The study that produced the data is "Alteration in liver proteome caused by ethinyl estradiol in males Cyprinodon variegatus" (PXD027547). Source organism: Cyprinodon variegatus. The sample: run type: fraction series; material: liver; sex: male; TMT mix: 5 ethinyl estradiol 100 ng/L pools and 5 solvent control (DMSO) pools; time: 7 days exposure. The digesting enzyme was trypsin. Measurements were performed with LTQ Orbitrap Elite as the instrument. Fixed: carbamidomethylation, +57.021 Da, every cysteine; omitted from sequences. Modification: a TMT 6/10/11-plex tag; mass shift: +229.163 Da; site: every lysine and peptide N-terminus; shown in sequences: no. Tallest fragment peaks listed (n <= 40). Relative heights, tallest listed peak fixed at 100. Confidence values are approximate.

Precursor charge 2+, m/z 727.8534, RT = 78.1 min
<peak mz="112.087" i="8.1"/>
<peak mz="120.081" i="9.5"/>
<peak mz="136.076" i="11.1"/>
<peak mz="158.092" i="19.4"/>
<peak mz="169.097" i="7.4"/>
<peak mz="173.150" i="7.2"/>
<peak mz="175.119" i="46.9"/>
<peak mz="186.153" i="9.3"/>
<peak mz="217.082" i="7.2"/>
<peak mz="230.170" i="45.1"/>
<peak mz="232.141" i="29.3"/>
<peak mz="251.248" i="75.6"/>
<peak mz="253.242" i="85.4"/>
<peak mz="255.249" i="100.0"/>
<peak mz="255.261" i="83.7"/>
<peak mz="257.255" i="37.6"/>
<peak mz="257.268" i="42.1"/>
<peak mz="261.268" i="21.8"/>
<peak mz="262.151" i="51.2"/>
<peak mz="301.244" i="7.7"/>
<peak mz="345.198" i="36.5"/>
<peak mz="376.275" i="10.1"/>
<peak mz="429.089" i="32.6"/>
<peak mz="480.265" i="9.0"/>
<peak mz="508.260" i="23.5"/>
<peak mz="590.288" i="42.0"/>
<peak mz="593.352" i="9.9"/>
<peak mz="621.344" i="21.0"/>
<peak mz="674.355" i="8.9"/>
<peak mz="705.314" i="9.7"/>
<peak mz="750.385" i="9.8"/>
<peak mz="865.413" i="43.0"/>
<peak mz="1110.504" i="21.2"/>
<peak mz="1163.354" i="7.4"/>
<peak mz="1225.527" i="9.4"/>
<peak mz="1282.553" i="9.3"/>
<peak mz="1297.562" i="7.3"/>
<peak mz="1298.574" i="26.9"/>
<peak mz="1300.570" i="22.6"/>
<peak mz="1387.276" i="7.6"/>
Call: DYLEDTQEGR (0.99)
Organism: Cyprinodon variegatus; Order taken from the database: T6-E8
Fragment assignments:
| m/z | ion |
|---|---|
| 175.119 | y1 |
| 230.170 | intact tag |
| 865.413 | b5 |
| 590.288 | y5 |
| 345.198 | b1 |
| 232.141 | y2 |
| 508.260 | b2 |
| 1110.504 | y9 |
| 621.344 | b3 |
| 158.092 | y1-NH3 |
| 136.076 | imm. Y |
| 593.352 | a3 |
| 750.385 | b4 |
| 705.314 | y6 |
| 480.265 | a2 |
| 112.087 | imm. R-NH3 |